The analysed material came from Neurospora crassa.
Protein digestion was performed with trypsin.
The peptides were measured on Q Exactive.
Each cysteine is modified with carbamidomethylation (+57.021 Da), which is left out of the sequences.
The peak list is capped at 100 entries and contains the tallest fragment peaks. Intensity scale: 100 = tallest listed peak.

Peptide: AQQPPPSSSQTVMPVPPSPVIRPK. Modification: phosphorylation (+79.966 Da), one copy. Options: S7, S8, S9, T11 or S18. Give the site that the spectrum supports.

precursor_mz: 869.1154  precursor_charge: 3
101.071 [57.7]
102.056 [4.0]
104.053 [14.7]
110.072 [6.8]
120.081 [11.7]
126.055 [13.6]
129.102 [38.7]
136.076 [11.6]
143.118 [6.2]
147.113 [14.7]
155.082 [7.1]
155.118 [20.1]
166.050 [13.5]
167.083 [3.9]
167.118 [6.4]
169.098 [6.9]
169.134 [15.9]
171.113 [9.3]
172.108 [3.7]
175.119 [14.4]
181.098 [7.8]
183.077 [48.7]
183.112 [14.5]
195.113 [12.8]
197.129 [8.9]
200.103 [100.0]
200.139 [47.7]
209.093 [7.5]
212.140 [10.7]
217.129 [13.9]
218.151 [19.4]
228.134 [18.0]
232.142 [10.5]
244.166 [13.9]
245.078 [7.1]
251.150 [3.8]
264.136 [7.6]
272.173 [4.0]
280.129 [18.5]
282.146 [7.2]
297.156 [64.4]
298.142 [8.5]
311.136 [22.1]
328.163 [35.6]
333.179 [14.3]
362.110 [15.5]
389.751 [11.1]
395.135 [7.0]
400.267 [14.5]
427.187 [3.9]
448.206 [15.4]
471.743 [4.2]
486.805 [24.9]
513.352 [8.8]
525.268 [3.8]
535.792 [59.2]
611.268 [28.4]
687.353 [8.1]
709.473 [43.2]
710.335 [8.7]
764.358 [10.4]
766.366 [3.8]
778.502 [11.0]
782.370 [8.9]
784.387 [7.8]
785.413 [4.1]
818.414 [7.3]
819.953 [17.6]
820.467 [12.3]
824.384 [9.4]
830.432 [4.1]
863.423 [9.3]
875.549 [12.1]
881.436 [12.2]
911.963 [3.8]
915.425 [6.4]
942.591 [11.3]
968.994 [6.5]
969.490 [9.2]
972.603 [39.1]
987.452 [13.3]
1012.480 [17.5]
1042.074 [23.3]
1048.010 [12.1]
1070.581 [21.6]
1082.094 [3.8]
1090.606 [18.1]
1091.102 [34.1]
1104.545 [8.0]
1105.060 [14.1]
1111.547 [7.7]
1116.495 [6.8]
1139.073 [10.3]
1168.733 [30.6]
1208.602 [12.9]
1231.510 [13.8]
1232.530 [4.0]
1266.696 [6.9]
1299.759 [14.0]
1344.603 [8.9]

Putting the modification on S18 matches y9^2+ at 535.792, y9 at 1070.581 and b12 at 1208.602; putting it on T11 does not. ion(s): y9^2+ at 535.792, y9 at 1070.581 and b12 at 1208.602 | fits: S18 | does not fit: S9. y9^2+ at 535.792, y9 at 1070.581 and b12 at 1208.602: consistent with S18, not with S8. The modification is placed on S18, which gives AQQPPPSSSQTVMPVPPS(+79.97)PVIRPK.

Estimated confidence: 0.99
What each peak is: {"147.113": "y1", "244.166": "y2", "400.267": "y3", "513.352": "y4", "709.473": "y6", "1070.581": "y9", "535.792": "y9^2+", "1266.696": "y11", "200.103": "b2", "328.163": "b3", "1208.602": "b12", "129.102": "y1-H2O", "778.502": "y7-H3PO4", "389.751": "y7-H3PO4^2+", "875.549": "y8-H3PO4", "972.603": "y9-H3PO4", "486.805": "y9-H3PO4^2+", "1299.759": "y12-H3PO4", "1042.074": "y20-H3PO4^2+", "1090.606": "y21-H3PO4^2+", "183.077": "b2-NH3", "311.136": "b3-NH3", "172.108": "a2", "264.136": "PPS-H2O internal", "282.146": "PPS internal", "362.110": "PPS(+79.97) internal", "101.071": "Q immonium", "104.053": "M immonium", "1091.102": "y21-H3PO4^2+ iso1"}